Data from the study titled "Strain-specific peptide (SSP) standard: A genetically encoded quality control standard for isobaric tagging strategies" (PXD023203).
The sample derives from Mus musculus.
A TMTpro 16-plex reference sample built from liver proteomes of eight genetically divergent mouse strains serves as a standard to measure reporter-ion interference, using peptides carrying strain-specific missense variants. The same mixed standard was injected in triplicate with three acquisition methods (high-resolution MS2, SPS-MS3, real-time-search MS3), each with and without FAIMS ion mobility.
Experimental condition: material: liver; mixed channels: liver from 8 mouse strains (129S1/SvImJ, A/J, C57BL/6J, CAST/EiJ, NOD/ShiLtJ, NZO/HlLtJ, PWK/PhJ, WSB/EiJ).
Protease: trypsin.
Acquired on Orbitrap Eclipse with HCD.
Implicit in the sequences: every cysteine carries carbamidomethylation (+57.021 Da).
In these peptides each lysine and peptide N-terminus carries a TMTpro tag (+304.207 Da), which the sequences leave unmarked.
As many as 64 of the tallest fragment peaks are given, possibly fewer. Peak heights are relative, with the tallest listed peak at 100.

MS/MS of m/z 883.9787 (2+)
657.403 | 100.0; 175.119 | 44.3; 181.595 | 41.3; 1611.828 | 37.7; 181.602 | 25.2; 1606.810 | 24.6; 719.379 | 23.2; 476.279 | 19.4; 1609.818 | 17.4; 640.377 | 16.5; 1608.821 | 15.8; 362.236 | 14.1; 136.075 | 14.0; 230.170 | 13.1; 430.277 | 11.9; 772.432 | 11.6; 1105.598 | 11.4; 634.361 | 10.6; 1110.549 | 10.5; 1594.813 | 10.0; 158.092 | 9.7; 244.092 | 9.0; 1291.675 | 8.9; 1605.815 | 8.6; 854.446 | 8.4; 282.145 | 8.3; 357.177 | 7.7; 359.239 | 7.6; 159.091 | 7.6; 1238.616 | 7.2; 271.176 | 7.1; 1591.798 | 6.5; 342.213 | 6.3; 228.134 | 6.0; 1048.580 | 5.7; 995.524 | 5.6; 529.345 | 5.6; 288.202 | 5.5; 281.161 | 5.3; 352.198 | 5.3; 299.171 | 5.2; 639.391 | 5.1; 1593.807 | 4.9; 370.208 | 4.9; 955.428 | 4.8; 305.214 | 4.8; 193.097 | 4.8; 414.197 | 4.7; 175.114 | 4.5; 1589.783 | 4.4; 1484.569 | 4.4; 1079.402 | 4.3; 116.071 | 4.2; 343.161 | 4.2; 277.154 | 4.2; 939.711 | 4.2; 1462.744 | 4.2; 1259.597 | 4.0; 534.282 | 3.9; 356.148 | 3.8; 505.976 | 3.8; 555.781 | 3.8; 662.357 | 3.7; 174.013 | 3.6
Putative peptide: GNWGYLDQVAALR [secure, 99%]
Modified residues: only the fixed ones; Molecular formula: C74[13C]7H124N20[15N]2O22; Monoisotopic mass: 1765.9436 Da; Error: -0.4 ppm; Explained intensity: 58%; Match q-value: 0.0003
Peak identities: 136.075 -> immonium Y, 158.092 -> y1-NH3, 159.091 -> immonium W, 175.119 -> y1, 228.134 -> QV internal, 244.092 -> DQ internal, 271.176 -> y2-NH3, 277.154 -> YL internal, 288.202 -> y2, 299.171 -> QVA internal, 305.214 -> intact tag, 342.213 -> y3-NH3, 343.161 -> DQV internal, 357.177 -> LDQ internal, 359.239 -> y3, 362.236 -> b1, 370.208 -> QVAA internal, 414.197 -> DQVA internal, 430.277 -> y4, 476.279 -> b2, 529.345 -> y5, 634.361 -> a3, 640.377 -> y6-NH3, 657.403 -> y6, 662.357 -> b3, 719.379 -> b4, 772.432 -> y7, 995.524 -> b6, 1048.580 -> y9, 1105.598 -> y10, 1110.549 -> b7, 1238.616 -> b8, 1291.675 -> y11